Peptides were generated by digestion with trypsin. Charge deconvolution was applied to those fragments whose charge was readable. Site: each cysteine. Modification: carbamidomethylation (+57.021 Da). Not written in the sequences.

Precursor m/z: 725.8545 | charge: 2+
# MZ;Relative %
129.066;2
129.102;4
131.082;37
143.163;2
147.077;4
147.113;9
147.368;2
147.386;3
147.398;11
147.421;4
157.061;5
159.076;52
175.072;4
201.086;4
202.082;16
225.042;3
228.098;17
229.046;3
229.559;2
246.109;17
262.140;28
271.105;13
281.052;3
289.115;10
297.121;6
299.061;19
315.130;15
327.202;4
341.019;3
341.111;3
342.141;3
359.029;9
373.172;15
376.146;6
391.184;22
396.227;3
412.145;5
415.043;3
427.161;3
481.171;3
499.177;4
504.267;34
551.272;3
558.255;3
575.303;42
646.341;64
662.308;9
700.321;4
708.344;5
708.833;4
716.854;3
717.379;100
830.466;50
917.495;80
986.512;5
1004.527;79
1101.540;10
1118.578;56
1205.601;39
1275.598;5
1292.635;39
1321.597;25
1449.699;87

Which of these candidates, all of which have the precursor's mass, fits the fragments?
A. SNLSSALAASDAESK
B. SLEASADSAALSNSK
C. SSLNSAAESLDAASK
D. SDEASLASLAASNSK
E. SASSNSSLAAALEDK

E, SASSNSSLAAALEDK. Ion matches (b and y): 2 for A, 1 for B, 2 for C, 1 for D and 15 for E.

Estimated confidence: confident, 99%
Marked peaks: 129.102 [y1-H2O], 131.082 [a2], 147.077 [int SS-CO], 147.113 [y1], 157.061 [int SS-H2O], 159.076 [b2], 175.072 [int SS], 202.082 [int SN], 228.098 [b3-H2O], 246.109 [b3], 262.140 [y2], 271.105 [int SSN-H2O], 289.115 [int SSN], 315.130 [b4-H2O], 327.202 [int LAAA], 373.172 [y3-H2O], 376.146 [int SSNS], 391.184 [y3], 504.267 [y4], 551.272 [y11-NH3^2], 575.303 [y5], 646.341 [y6], 716.854 [precursor-H2O^2], 717.379 [y7], 830.466 [y8], 917.495 [y9], 986.512 [y10-H2O], 1004.527 [y10], 1101.540 [y11-NH3], 1118.578 [y11], 1205.601 [y12], 1275.598 [y13-NH3], 1292.635 [y13]